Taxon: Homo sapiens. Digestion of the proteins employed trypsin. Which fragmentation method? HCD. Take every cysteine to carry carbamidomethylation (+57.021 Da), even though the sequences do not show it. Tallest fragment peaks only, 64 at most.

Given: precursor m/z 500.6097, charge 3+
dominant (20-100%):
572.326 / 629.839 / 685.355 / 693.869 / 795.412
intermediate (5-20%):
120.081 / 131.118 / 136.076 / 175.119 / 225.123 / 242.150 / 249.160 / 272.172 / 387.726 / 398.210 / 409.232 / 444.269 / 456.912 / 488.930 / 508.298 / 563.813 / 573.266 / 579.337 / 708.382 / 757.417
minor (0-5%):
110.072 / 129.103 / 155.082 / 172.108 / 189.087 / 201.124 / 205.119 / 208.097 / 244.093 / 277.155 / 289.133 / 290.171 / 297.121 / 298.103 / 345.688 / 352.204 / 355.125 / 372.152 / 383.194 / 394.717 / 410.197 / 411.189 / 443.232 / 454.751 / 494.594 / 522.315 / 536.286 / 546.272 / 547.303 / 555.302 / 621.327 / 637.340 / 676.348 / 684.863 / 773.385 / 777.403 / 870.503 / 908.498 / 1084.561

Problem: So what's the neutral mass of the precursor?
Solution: 1498.807 Da, calculated as (m/z − 1.00728) × 3.

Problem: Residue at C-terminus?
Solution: Arginine (R)

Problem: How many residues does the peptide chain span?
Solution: Number of residues: 12.

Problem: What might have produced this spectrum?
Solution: LQDQQLARQLMR
Match probability: 99%
Competing matches: none

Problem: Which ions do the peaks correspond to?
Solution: 175.119 (y1) | 225.123 (b2-NH3) | 242.150 (b2) | 244.093 (int. QD) | 289.133 (y2-NH3) | 352.204 (y5++) | 372.152 (int. QDQ) | 387.726 (y6++) | 444.269 (y7++) | 508.298 (y8++) | 547.303 (y4) | 563.813 (y9-NH3++) | 572.326 (y9++) | 621.327 (y10-NH3++) | 629.839 (y10++) | 684.863 (y11-H2O++) | 685.355 (y11-NH3++) | 693.869 (y11++) | 757.417 (y6-NH3) | 870.503 (y7-NH3)